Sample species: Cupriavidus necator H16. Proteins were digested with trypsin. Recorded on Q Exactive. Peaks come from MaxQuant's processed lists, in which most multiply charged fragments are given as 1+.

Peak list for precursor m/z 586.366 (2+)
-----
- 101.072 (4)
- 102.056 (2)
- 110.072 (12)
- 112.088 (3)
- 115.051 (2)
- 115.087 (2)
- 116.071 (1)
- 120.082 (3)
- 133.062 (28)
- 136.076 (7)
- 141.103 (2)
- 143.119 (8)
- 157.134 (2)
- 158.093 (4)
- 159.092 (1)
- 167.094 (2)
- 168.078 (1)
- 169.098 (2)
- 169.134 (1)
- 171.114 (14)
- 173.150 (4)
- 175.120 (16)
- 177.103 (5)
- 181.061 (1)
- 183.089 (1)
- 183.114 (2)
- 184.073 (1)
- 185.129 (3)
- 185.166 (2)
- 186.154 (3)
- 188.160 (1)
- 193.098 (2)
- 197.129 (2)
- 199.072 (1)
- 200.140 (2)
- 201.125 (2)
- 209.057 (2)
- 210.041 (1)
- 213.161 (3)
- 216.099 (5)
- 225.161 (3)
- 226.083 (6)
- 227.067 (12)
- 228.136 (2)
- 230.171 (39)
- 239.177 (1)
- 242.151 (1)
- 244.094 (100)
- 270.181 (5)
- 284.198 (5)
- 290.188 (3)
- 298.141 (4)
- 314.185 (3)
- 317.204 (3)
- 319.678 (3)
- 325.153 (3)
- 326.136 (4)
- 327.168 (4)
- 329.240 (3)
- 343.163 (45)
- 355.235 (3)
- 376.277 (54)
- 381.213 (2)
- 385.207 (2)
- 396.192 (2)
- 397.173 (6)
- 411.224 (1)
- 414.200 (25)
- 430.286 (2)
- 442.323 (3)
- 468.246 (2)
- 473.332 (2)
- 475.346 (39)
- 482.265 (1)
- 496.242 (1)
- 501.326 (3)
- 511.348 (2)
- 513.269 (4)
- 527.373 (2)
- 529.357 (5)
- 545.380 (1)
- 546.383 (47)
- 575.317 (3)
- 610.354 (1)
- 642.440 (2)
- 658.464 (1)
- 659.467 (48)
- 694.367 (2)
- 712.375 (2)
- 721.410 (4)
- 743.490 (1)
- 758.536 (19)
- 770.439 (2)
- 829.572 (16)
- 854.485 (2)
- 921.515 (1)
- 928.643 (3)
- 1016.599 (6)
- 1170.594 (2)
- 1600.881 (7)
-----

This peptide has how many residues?
9 residues.

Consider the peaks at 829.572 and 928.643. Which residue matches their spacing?
Difference 99.071, in line with valine (V) (residue mass 99.068).

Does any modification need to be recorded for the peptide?
Yes, record a TMT 6/10/11-plex tag on K9.

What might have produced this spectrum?
DQVAVLAVK(+229.16)
Estimated probability: 99%

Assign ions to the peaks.
244.094 b2, 376.277 y1, 659.467 y4, 546.383 y3, 343.163 b3, 230.171 intact tag, 475.346 y2, 414.200 b4, 758.536 y5, 829.572 y6, 171.114 int(VA), 227.067 b2-NH3, 143.119 int(VA-CO), 226.083 b2-H2O, 397.173 b4-NH3, 284.198 int(AVL), 216.099 a2, 529.357 y3-NH3, 270.181 int(VAV), 101.072 immonium Q, 513.269 b5, 326.136 b3-NH3, 185.129 int(LA), 928.643 y7, 355.235 int(AVLA), 325.153 b3-H2O, 213.161 int(VL), 642.440 y4-NH3, 185.166 int(VL-CO), 396.192 b4-H2O, 228.136 int(QV), 200.140 int(QV-CO), 157.134 int(LA-CO), 496.242 b5-NH3

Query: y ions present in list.
y1, y2, y3, y4, y5, y6 and y7.

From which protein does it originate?
ATP synthase subunit b (atpF, Q0K5M3), residues 122 to 130.

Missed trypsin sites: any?
None.

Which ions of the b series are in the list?
b2, b3, b4 and b5.